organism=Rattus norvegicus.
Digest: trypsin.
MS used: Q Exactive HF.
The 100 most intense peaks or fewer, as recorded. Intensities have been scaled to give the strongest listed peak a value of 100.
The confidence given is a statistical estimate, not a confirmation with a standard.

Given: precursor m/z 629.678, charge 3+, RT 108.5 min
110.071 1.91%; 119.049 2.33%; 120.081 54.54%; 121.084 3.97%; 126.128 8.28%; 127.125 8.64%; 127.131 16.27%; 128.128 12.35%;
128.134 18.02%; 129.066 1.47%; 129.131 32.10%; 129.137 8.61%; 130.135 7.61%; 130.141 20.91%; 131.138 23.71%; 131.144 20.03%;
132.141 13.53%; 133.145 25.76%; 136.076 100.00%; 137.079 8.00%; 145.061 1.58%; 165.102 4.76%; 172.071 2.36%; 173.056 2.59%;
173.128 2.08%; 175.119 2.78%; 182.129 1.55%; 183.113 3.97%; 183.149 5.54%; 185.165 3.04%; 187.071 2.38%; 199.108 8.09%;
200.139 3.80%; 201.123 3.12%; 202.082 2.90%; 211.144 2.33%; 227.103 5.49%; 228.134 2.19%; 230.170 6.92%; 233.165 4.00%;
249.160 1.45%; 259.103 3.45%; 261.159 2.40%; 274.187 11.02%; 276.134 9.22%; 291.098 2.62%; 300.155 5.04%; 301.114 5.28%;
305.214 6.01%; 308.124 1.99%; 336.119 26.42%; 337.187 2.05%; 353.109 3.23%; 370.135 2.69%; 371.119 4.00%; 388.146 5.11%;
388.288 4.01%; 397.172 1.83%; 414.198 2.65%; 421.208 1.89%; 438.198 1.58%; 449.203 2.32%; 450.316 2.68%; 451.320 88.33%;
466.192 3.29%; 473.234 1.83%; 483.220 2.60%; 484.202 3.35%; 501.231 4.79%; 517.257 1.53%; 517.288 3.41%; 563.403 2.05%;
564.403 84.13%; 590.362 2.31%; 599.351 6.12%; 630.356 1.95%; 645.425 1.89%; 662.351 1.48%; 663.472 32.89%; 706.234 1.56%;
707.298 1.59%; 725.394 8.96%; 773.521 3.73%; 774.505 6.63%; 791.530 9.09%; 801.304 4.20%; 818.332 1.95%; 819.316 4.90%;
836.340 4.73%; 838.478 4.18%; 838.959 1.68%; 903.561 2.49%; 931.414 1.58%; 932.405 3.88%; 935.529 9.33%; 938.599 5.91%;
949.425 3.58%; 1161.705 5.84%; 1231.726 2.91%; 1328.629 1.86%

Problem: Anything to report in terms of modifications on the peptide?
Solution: Reportable modification: yes; a TMTpro tag on K14.

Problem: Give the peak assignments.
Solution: 120.081: imm F, 121.084: imm F isotope, 126.128: tag reporter, 127.125: tag reporter, 127.131: tag reporter, 128.128: tag reporter, 128.134: tag reporter, 129.131: tag reporter, 129.137: tag reporter, 130.135: tag reporter, 130.141: tag reporter, 131.138: tag reporter, 131.144: tag reporter, 132.141: tag reporter, 133.145: tag reporter, 136.076: imm Y, 137.079: imm Y isotope, 145.061: a2, 172.071: int(NG), 173.056: b2, 173.128: int(IS-CO), 183.113: int(IS-H2O), 187.071: int(GE), 200.139: int(QV-CO), 201.123: int(IS), 202.082: int(SN), 228.134: int(QV), 233.165: int(LF-CO), 259.103: int(SNG), 261.159: int(LF), 276.134: int(FQ), 300.155: int(GEL), 301.114: int(NGE), 305.214: tag ion, 308.124: a3, 336.119: b3, 388.146: int(SNGE), 414.198: int(NGEL), 421.208: a4, 449.203: b4, 451.320: y1, 564.403: y2, 663.472: y3, 707.298: b7, 773.521: y4-H2O, 774.505: y4-NH3, 791.530: y4, 818.332: b8-H2O, 819.316: b8-NH3, 836.340: b8, 931.414: b9-H2O, 932.405: b9-NH3, 938.599: y5, 949.425: b9

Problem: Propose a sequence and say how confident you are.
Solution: {"DGYISNGELFQVLK[TMTpro]": 0.99}

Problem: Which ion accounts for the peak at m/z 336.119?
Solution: m/z 336.119 is identified as b3, representing the first 3 residues (DGY), charge 1+.

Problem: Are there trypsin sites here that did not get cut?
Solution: It has none.